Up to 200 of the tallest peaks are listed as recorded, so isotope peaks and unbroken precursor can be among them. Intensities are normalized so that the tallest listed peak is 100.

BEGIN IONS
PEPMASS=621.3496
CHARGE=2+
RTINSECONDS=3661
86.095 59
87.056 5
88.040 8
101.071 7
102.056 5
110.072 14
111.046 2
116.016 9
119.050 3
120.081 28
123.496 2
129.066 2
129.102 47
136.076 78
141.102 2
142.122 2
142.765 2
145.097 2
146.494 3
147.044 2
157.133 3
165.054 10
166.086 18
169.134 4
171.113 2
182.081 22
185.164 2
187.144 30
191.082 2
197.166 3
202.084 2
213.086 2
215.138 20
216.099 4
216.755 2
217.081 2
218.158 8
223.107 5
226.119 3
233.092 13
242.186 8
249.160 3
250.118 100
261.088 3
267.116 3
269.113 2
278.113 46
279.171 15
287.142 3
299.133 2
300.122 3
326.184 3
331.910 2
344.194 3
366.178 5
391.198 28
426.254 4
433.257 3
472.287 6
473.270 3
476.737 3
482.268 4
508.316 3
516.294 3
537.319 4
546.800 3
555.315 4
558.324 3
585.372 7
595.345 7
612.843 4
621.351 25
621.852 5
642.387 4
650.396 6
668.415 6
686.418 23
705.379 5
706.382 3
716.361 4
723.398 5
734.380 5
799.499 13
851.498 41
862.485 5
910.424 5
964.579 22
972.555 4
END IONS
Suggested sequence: NYLKQSKTLF 0.99
Modifications: none | Formula: C58H92N14O16 | Calculated mass: 1240.6816 Da | Mass error: +2.5 ppm | Intensity explained: 65% | Backbone bonds with an ion: 8 of 9 | Protein match: Ligand-dependent nuclear receptor-interacting factor 1 (LRIF1, Q5T3J3) | Order not shown by the fragments: N1-Y2
Annotation: 86.095 = immonium L/I; 87.056 = a1; 101.071 = immonium Q; 120.081 = immonium F; 136.076 = immonium Y; 166.086 = y1; 187.144 = internal-TL-CO; 215.138 = internal-TL; 216.099 = internal-QS; 242.186 = internal-LK; 250.118 = a2; 261.088 = b2-NH3; 278.113 = b2; 279.171 = y2; 326.184 = internal-KQS-H2O; 344.194 = internal-KQS; 391.198 = b3; 426.254 = y7(2+); 472.287 = internal-KQSK; 482.268 = b8(2+); 508.316 = y4; 555.315 = y9-H2O(2+); 595.345 = y5; 612.843 = prec-NH3(2+); 621.351 = prec(2+); 621.852 = prec(2+) 13C; 716.361 = b6-H2O; 723.398 = y6; 734.380 = b6; 851.498 = y7; 862.485 = b7; 964.579 = y8

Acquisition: The biological material was derived from Homo sapiens. No protease step here; the peptides were measured undigested. MS/MS acquired on orbitrap.